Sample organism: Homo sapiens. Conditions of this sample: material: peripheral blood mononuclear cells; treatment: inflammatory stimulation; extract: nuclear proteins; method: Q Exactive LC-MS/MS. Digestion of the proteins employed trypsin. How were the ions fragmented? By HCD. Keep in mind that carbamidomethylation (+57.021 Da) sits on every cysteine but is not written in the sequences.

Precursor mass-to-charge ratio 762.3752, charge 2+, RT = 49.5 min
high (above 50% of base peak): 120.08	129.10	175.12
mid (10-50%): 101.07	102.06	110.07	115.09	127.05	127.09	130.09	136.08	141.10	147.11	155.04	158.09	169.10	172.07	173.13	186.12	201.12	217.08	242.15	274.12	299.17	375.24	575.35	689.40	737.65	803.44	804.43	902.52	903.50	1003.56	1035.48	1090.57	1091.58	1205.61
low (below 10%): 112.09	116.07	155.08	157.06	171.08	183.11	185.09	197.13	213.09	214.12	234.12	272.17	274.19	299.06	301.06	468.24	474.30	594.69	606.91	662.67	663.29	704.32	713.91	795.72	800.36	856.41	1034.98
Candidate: GNFN[Deamidated]STVNNTVTVR
Match probability: 99%
Alternatives: none close
Intensity explained: 46%
Cleavages seen: 10 of 13
Species: Homo sapiens
Measured neutral mass: 1522.736 Da
Stretches of unproven order: G1-N2, N4-S5, T6-V7
Interpreted peaks: immonium R-NH3 112.09, immonium F 120.08, b2-NH3 155.04, y1-NH3 158.09, b2 172.07, int. TV-CO 173.13, y1 175.12, int. TV-H2O 183.11, int. VN-CO 186.12, int. TV 201.12, int. VN 214.12, y2 274.19, y3 375.24, y4 474.30, y5 575.35, y6 689.40, y7 803.44, y9 1003.56, y11 1205.61